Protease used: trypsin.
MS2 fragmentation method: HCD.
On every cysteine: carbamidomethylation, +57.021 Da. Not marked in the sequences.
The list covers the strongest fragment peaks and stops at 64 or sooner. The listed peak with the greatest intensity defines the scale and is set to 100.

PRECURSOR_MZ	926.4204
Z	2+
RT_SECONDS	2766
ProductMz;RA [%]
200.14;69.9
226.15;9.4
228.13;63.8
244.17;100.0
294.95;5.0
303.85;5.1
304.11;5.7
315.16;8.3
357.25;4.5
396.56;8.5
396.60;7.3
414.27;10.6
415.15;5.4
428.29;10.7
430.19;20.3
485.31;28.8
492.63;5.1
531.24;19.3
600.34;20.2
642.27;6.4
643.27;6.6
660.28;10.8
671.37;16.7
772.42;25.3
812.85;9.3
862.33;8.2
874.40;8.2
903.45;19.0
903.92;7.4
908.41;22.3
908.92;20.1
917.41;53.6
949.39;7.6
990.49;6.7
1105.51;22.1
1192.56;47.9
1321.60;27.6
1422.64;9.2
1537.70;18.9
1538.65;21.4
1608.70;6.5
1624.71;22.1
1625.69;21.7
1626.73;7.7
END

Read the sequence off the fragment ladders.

The precursor sits at m/z 926.4204 with charge 2+, so the neutral mass is 1850.826 Da.

The y series goes from the C-terminus, and its starting value is water plus a proton (19.018):
y2 244.17: +225.15 = a gap consistent with K + P
y3 357.25: +113.08 = L/I
y4 414.27: +57.02 = G
y5 485.31: +71.04 = A
y6 600.34: +115.03 = D
y7 671.37: +71.03 = A
y8 772.42: +101.05 = T
y9 903.45: +131.03 = M
y10 990.49: +87.04 = S
y11 1105.51: +115.02 = D
y13 1321.60: +216.09 = a gap consistent with D + T, or E + S
y14 1422.64: +101.04 = T
y16 1624.71: +202.07 = a gap consistent with A + M, or D + S
Taking the last y ion from MH+ leaves 227.12 = a gap consistent with A + R, or L/I + N, or Q + V

b-ion series, N-terminus onward, starting at 1.007 (a proton):
b2 228.13: +227.12 = a gap consistent with A + R, or L/I + N, or Q + V
b3 315.16: +87.03 = S
b4 430.19: +115.03 = D
b5 531.24: +101.05 = T
b6 660.28: +129.04 = E
b8 862.33: +202.05 = a gap consistent with D + S

The complement of y 1105.51 lies 87.05 from b 660.28: S

Result: [gap 227.12]SDTESDSMTADAGL[gap 225.15], incomplete where a mass is shown. L stands for leucine or isoleucine, which have the same mass.

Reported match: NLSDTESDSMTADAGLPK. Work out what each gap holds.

- NL: calculated 227.127, observed 227.12
- PK: calculated 225.148, observed 225.15
Peptide mass: 1850.820 Da (calculated).

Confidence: 0.99
Labelled peaks:
200.14: a2
226.15: y2-H2O
228.13: b2
244.17: y2
304.11: int(SDT)
315.16: b3
357.25: y3
414.27: y4
430.19: b4
485.31: y5
531.24: b5
600.34: y6
642.27: b6-H2O
643.27: b6-NH3
660.28: b6
671.37: y7
772.42: y8
812.85: y16++
862.33: b8
903.45: y9
917.41: prec-H2O++
949.39: b9
990.49: y10
1105.51: y11
1192.56: y12
1321.60: y13
1422.64: y14
1537.70: y15
1608.70: b16
1624.71: y16